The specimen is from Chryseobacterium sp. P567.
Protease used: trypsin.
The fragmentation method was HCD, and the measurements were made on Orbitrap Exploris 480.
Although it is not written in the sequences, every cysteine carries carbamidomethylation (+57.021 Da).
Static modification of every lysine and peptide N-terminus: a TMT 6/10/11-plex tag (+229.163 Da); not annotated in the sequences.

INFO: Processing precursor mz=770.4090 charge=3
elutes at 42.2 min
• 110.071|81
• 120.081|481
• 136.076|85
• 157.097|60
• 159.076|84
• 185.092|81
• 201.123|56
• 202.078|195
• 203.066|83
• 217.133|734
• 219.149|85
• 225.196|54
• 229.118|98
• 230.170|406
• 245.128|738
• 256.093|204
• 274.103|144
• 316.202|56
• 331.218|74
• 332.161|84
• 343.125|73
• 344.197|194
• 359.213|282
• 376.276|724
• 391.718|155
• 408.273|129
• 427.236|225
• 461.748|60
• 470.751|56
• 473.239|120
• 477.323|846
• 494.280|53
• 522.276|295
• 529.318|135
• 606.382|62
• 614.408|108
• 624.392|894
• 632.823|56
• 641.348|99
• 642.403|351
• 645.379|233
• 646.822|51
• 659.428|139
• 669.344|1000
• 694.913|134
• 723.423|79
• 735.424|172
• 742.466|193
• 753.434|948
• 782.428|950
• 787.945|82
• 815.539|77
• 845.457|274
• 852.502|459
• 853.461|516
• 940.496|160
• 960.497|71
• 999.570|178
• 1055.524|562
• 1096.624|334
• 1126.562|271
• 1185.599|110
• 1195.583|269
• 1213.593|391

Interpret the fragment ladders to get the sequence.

The precursor m/z of 770.4090 at charge 3+ translates to a neutral mass of 2308.205 Da.

With water plus a proton (19.018) as the starting point, the y ladder from the C-terminus reads:
y1 376.276: +357.258 = K(+229.16)
y2 477.323: +101.047 = T
y3 624.392: +147.069 = F
y4 753.434: +129.042 = E
y5 852.502: +99.068 = V
y6 999.570: +147.068 = F
y7 1096.624: +97.054 = P
Difference between MH+ and the last y ion: 1212.59 = residues left unassigned

b series (read from the N-terminus; start 1.007, a proton):
b1 359.213: +358.206 = E with the terminal +229.16
b2 522.276: +163.063 = Y
b3 669.344: +147.068 = F
b4 782.428: +113.084 = L/I
b5 853.461: +71.033 = A
b6 940.496: +87.035 = S
b7 1055.524: +115.028 = D
b8 1126.562: +71.038 = A
b9 1213.593: +87.031 = S

Spectrum assigned to EYFIASDASPFVEFTK (calc. 2308.203 Da). The steps do not tell L from I, so the letters chosen there are not shown by the ladders.

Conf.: 99%
What each peak is:
376.28 y1
477.32 y2
624.39 y3
753.43 y4
852.50 y5
999.57 y6
1096.62 y7
359.21 b1
522.28 b2
669.34 b3
782.43 b4
853.46 b5
940.50 b6
1055.52 b7
1126.56 b8
1213.59 b9
606.38 y3-H2O
735.42 y4-H2O
1195.58 b9-H2O
331.22 a1
494.28 a2
641.35 a3
1185.60 a9
157.10 SP-CO internal
159.08 AS internal
185.09 SP internal
201.12 VE-CO internal
203.07 SD internal
217.13 PF-CO internal
229.12 VE internal
245.13 PF internal
256.09 ASD-H2O internal
274.10 ASD internal
332.16 SPF internal
344.20 PFV internal
473.24 PFVE internal
120.08 immonium F
136.08 immonium Y
230.17 intact tag